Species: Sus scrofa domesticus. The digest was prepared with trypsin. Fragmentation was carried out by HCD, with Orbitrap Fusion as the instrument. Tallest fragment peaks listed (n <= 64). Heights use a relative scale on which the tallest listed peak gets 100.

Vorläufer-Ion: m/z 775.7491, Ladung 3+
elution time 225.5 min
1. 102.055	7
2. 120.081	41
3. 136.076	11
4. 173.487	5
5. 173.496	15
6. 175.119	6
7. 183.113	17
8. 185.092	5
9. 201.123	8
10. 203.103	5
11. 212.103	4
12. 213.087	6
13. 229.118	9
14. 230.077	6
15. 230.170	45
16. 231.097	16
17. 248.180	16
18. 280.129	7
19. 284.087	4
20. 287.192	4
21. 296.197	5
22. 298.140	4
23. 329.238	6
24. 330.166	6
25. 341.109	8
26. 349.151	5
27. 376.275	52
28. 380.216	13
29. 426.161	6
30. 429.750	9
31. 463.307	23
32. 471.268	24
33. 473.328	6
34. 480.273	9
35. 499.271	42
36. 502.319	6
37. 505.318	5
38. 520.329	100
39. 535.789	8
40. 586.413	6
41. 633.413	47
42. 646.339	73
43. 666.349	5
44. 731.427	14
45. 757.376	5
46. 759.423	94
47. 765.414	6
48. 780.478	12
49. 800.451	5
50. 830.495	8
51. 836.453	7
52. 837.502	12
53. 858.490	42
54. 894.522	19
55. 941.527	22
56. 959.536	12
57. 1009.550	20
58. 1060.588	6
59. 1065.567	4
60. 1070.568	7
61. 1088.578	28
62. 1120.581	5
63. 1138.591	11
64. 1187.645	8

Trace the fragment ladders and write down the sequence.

A neutral mass of 2324.225 Da follows from the precursor at m/z 775.7491 with charge 3+.

y ions: C-terminus first, starting mass water plus a proton (19.018):
y1 376.275: +357.257 = K(+229.16)
y2 463.307: +87.032 = S
y3 520.329: +57.022 = G
y4 633.413: +113.084 = L/I
y5 780.478: +147.065 = F
y6 837.502: +57.024 = G
y7 894.522: +57.020 = G
y8 1009.550: +115.028 = tentatively D
y9 1138.591: +129.041 = E
Step from the last y ion to MH+: 1186.64 = a gap that this step does not resolve

Starting from a proton (1.007), the b series reads from the N-terminus:
b1 287.192: +286.185 = G with the terminal +229.16
b3 499.271: +212.079 = a gap, perhaps D + P
b4 646.339: +147.068 = F
b5 759.423: +113.084 = L/I
b6 858.490: +99.067 = V
b7 959.536: +101.046 = T
b8 1088.578: +129.042 = E
b9 1187.645: +99.067 = V

What the steps support is [+229.1629]-G[212.079 Da]FLVTEVE[115.028 Da]GGFLGSK[+229.1629]; they leave the rest open. L stands for leucine or isoleucine, which have the same mass.

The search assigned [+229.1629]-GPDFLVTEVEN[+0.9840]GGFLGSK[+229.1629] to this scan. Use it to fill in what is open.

PD accounts for the 212.079 gap (calc. 212.080).
N[+0.9840] accounts for the 115.028 gap (calc. 115.027).
The whole peptide comes to 2324.231 Da, against 2324.225 measured.

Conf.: 99%
Assigned peaks: 376.275 y1; 463.307 y2; 520.329 y3; 633.413 y4; 780.478 y5; 837.502 y6; 894.522 y7; 1009.550 y8; 1138.591 y9; 287.192 b1; 499.271 b3; 646.339 b4; 759.423 b5; 858.490 b6; 959.536 b7; 1088.578 b8; 1187.645 b9; 502.319 y3-H2O; 1120.581 y9-H2O; 941.527 b7-H2O; 1070.568 b8-H2O; 731.427 a5; 830.495 a6; 1060.588 a8; 183.113 internal VT-H2O; 185.092 internal PD-CO; 201.123 internal VT; 203.103 internal TE-CO; 213.087 internal PD; 229.118 internal EV; 230.077 internal N[+0.9840]GG; 231.097 internal TE; 330.166 internal VTE; 102.055 imm(E); 120.081 imm(F); 230.170 cleaved tag